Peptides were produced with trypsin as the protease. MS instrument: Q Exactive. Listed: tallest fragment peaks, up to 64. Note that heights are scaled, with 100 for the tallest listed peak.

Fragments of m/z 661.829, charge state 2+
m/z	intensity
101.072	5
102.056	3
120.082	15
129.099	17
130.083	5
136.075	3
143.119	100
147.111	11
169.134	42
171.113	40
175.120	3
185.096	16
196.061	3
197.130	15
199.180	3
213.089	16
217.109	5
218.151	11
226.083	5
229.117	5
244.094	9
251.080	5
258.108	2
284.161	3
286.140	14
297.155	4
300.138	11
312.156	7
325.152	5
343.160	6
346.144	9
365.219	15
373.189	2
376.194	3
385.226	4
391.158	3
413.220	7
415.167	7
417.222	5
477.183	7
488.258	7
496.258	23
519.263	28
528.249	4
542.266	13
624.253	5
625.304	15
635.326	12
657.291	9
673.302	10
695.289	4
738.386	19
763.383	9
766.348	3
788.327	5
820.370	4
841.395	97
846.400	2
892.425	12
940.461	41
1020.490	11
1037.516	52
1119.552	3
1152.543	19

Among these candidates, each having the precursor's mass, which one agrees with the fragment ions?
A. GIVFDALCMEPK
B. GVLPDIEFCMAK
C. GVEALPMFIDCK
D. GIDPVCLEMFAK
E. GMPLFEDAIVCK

D - GIDPVCLEMFAK. b and y ions that find a matching peak: 3 for A, 3 for B, 5 for C, 13 for D and 3 for E.

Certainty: high
Peaks accounted for: 143.119 = a2 | 841.395 = y7 | 1037.516 = y9 | 169.134 = internal-PV-CO | 940.461 = y8 | 171.113 = b2 | 519.263 = y9++ | 496.258 = y4 | 1152.543 = y10 | 738.386 = y6 | 213.089 = internal-DP | 120.082 = F immonium | 625.304 = y5 | 197.130 = internal-PV | 365.219 = y3 | 286.140 = b3 | 542.266 = internal-PVCLE | 300.138 = internal-PVC | 218.151 = y2 | 147.111 = y1 | 1020.490 = y9-NH3 | 673.302 = internal-PVCLEM | 346.144 = internal-CLE | 415.167 = internal-DPVC | 413.220 = internal-PVCL | 477.183 = internal-CLEM | 312.156 = internal-DPV | 229.117 = internal-ID | 102.056 = E immonium